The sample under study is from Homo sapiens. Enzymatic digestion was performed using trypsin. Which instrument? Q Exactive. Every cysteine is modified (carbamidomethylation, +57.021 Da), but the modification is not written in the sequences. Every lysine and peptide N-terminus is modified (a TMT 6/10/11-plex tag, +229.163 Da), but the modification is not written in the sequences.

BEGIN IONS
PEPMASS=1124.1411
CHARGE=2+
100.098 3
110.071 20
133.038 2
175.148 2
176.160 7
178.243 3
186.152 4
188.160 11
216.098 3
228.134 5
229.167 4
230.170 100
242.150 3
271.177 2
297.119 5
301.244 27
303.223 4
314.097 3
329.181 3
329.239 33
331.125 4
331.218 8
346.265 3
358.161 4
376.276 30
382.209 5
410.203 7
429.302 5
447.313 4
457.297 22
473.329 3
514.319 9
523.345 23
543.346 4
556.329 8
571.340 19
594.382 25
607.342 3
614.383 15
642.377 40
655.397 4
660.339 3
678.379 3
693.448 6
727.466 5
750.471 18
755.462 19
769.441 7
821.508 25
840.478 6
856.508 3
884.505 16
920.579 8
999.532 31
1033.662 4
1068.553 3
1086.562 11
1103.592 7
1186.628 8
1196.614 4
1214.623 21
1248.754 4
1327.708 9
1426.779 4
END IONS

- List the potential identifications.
  VQGGALEDSQLVAGVAFK
Posterior probability: 99%

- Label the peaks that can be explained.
  y1 (376.276), y2 (523.345), y3 (594.382), y4 (693.448), y5 (750.471), y6 (821.508), y7 (920.579), y8 (1033.662), y10 (1248.754), b1 (329.239), b2 (457.297), b3 (514.319), b4 (571.340), b5 (642.377), b6 (755.462), b7 (884.505), b8 (999.532), b9 (1086.562), b10 (1214.623), b11 (1327.708), b12 (1426.779), b9-H2O (1068.553), b10-H2O (1196.614), a1 (301.244), a2 (429.302), a4 (543.346), a5 (614.383), a6 (727.466), a7 (856.508), a10 (1186.628), internal SQ (216.098), internal VAG (228.134), internal QL (242.150), internal SQL (329.181), internal DSQ (331.125), internal LED (358.161), intact tag (230.170)